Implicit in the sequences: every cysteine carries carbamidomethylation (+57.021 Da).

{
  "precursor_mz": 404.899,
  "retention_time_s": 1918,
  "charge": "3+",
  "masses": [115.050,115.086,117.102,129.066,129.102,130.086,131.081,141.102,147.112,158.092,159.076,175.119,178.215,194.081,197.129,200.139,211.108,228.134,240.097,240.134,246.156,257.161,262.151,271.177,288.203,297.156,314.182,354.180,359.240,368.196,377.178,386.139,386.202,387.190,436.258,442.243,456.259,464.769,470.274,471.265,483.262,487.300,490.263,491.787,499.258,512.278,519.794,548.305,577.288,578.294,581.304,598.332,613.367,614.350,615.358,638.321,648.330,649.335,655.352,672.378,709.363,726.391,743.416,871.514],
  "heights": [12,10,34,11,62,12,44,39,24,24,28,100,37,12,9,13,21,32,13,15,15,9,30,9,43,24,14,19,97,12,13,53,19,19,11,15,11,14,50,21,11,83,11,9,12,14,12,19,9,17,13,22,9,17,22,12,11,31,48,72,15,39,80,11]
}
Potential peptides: {"VQK[GG]AGQQALR": 0.99}
Formula: C50H89N19O16
Theoretical neutral mass: 1211.6735 Da
Intensity explained: 52%
Bond coverage: 8 of 9
Protein: Stalled ribosome sensor GCN1 (GCN1, Q92616)
Residues: 1554-1563
Precursor neutral mass: 1211.675 Da
Order not fixed by the main ion series: V1-Q2
Peak identities:
  129.066 AG internal
  158.092 y(1)-NH3
  175.119 y(1)
  200.139 a(2)
  211.108 b(2)-NH3
  228.134 b(2)
  262.151 b(4)-H2O²⁺
  271.177 y(2)-NH3
  288.203 y(2)
  314.182 K[GG]A internal
  359.240 y(3)
  442.243 QK[GG]A internal
  470.274 b(3)
  487.300 y(4)
  519.794 b(9)²⁺
  581.304 b(5)-NH3
  598.332 b(5)
  615.358 y(5)
  655.352 y(6)-NH3
  672.378 y(6)
  709.363 b(6)-NH3
  726.391 b(6)
  743.416 y(7)

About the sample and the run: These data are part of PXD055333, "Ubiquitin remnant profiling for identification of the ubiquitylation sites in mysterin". Species of origin: Homo sapiens. Recorded for this sample: strain: HEK293T; material: cells; genotype: mysterin RING finger and ATPase mutant (H4014N/K2426A/K2775A) overexpression; extract: K-ε-GG ubiquitin remnant peptide enrichment. The proteins were cleaved with trypsin. Spectra were acquired by HCD fragmentation; the instrument was Orbitrap Fusion Lumos.